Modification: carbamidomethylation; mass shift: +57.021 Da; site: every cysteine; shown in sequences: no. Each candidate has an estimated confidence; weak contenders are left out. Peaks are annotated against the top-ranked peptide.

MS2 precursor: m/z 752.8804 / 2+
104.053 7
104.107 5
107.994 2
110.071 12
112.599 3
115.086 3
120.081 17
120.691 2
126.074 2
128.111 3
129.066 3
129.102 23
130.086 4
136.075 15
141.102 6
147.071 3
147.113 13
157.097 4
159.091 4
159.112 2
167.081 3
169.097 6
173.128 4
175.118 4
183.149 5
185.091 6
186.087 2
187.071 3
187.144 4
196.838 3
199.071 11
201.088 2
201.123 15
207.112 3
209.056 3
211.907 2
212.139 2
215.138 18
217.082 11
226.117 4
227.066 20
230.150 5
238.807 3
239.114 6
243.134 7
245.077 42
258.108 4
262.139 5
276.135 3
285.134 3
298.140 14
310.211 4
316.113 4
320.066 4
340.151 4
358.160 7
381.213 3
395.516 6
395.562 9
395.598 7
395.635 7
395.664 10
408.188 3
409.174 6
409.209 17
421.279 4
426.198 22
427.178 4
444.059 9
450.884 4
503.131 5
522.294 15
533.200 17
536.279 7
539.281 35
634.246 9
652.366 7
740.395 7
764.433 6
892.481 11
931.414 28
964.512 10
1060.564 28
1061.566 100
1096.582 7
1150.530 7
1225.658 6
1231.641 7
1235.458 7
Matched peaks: 120.081 imm. F, 129.102 y1-H2O, 130.086 y1-NH3, 147.113 y1, 217.082 a2, 227.066 b2-H2O, 245.077 b2, 262.139 y2, 298.140 int PAE, 340.151 b3-H2O, 358.160 b3, 409.209 y3, 426.198 int PAEQ, 427.178 b4-H2O, 522.294 y4, 539.281 int PAEQI, 652.366 int PAEQII, 892.481 y7, 1060.564 y9
Peptide matches:
1. EDLSPAEQIIFDK (almost certain)
Mods: none | Elemental formula: C67H105N15O24 | Backbone bonds with an ion: 8 of 12 | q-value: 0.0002 | Source protein: Polypeptide N-acetylgalactosaminyltransferase (A0A3Q0KBU6) | Species: Schistosoma mansoni | Residues whose order the peaks leave open: E1-D2, P5-A6, E7-I9
Apparently also in the isolation window: LEDAETKPIVMVPSITHFDD (3+), giving 243.134 b2, 533.200 y4, 634.246 y5, 931.414 y8, 1096.582 b10

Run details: Species sampled: Schistosoma mansoni. Experimental condition: material: esophageal fragment of adult worm; time: adult, 45 days after mouse infection. The enzyme used for digestion was trypsin. Instrument: Q Exactive HF.